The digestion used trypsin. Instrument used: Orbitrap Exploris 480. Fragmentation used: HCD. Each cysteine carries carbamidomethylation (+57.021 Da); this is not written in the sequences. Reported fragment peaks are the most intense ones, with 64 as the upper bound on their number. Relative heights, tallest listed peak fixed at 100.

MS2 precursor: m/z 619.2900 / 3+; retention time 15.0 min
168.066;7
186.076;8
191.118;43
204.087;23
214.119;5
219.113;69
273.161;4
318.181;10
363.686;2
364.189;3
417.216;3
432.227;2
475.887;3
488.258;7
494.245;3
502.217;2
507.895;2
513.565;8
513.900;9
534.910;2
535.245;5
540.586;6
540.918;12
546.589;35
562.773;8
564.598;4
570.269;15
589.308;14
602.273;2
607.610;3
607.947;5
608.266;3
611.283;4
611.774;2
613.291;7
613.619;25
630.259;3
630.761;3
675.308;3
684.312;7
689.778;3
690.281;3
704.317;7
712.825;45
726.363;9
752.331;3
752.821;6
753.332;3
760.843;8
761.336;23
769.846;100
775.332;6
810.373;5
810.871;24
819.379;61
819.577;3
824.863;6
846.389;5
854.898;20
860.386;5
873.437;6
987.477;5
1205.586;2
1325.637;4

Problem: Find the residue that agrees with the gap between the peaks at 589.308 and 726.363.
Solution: For a gap of 137.055, the match is histidine (H), with residue mass 137.059.

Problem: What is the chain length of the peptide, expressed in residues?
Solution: Peptide length = 16 residues.

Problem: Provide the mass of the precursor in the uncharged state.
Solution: Neutral mass = 3 × (m/z − 1.00728) = 1854.848 Da.

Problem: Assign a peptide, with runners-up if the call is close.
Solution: FAVNGENHNFHTANQR, probability 0.99

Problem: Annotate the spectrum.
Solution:
191.118	a2+
214.119	internal VN
219.113	b2+
318.181	b3+
363.686	y6++
417.216	y3+
432.227	b4+
488.258	y4+
494.245	y8++
513.565	y13+++
513.900	y13+++ 13C
546.589	y14+++
562.773	y9++
570.269	y15+++
589.308	y5+
611.283	y10-NH3++
613.291	precursor-H2O+++
613.619	precursor-NH3+++
675.308	y11-H2O++
684.312	y11++
704.317	y12-NH3++
712.825	y12++
726.363	y6+
760.843	y13-H2O++
761.336	y13-NH3++
769.846	y13++
810.373	y14-H2O++
810.871	y14-NH3++
819.379	y14++
846.389	y15-NH3++
854.898	y15++
873.437	y7+
987.477	y8+